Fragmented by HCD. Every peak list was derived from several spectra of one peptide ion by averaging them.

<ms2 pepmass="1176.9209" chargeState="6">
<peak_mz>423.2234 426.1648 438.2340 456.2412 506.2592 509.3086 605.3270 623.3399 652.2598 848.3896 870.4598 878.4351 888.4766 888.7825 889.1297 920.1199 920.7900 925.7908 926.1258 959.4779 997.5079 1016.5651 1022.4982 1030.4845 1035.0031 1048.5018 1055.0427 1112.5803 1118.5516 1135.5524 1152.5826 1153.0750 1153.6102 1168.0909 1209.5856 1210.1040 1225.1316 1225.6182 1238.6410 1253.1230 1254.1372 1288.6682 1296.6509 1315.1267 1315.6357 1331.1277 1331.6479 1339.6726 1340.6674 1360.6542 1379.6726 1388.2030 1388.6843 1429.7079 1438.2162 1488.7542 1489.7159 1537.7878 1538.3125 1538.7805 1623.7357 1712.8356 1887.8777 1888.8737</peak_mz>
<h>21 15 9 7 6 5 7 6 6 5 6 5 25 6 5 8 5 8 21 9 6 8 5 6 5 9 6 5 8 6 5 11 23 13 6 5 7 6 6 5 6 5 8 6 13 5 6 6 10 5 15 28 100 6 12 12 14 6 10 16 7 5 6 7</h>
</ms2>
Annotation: 423.2234 internal-PEPV | 426.1648 b3 | 506.2592 internal-QTYI | 509.3086 internal-PAVLQ | 623.3399 internal-PEPVTV | 652.2598 b5 | 848.3896 b7 | 870.4598 y8-H2O | 888.4766 y8 | 926.1258 y25+++ | 959.4779 y16++ | 1016.5651 y9 | 1030.4845 b9-H2O | 1048.5018 b9 | 1135.5524 b10 | 1153.0750 y20++ | 1153.6102 y10 | 1209.5856 y21++ | 1210.1040 y21++ isotope | 1253.1230 y22++ | 1296.6509 y23++ | 1331.1277 b25++ | 1331.6479 y24-NH3++ | 1379.6726 y25-H2O++ | 1388.6843 y25++ | 1429.7079 y26-NH3++ | 1438.2162 y26++ | 1488.7542 y27++ | 1489.7159 y42+++ | 1538.3125 y28++ | 1623.7357 y14-H2O
Likeliest peptide: DYFPEPVTVSWNSGALTSGVHTFPAVLQSSGLYSLSSVVTVPSSSLGTQTYIC[Carbamidomethyl]NVN[Deamidated]HKPSNTKVDK, weak; else DYFPEPVTVSWNSGALTSGVHTFPAVLQSSGLYSLSSVVTVPSSSLGTQTYIC[Carbamidomethyl]N[Deamidated]VNHKPSNTKVDK, very weak; else DYFPEPVTVSWNSGALTSGVHTFPAVLQSSGLYSLSSVVTVPSSSLGTQ[Deamidated]TYIC[Carbamidomethyl]NVNHKPSNTKVDK, very weak
The fragments leave the site open.